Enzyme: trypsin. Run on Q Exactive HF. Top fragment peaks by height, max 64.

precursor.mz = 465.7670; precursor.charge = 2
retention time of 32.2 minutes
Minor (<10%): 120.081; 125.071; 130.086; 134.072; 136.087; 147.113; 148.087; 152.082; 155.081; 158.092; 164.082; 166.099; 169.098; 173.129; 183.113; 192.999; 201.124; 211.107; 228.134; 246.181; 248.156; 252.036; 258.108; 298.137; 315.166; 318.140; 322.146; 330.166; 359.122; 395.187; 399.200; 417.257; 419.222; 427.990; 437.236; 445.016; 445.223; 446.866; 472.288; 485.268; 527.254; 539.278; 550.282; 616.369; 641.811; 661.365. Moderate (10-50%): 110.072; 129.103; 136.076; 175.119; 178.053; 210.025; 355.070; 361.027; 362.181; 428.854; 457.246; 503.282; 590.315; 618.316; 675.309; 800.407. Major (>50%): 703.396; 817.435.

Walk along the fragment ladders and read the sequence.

From precursor m/z 465.7670 and charge 2+, the neutral mass comes to 929.519 Da.

y series, read from the C-terminus, starting from water plus a proton (19.018):
y1 147.113: +128.095 = K
y2 246.181: +99.068 = V
y4 503.282: +257.101 = maybe A + W, or C(+57.02) + P, or E + Q; order not shown
y5 616.369: +113.087 = L/I
y6 703.396: +87.027 = S
y7 817.435: +114.039 = N
What remains between the final y ion and the whole peptide (MH+)? 113.09 = L/I

b ladder as read from the N-terminus, with a proton (1.007) as the base:
b2 228.134: +227.127 = maybe A + R, or L/I + N, or Q + V; order not shown
b3 315.166: +87.032 = S

From these steps alone: LNSL[257.101 Da]VK. L stands for leucine or isoleucine, which have the same mass.

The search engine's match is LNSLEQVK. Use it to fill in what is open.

257.101 = EQ (calculated 257.101)
Its calculated mass is 929.518 Da, and the precursor gives 929.519.

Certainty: 0.99
Peak identities: {"y1-H2O": 129.103, "y1-NH3": 130.086, "y1": 147.113, "b2-NH3": 211.107, "b2": 228.134, "y2": 246.181, "b3-NH3": 298.137, "b3": 315.166, "internal SLE": 330.166, "parent-NH3++": 457.246, "y4-H2O": 485.268, "y4": 503.282, "b5-H2O": 539.278, "y5": 616.369, "y6": 703.396, "y7-NH3": 800.407, "y7": 817.435}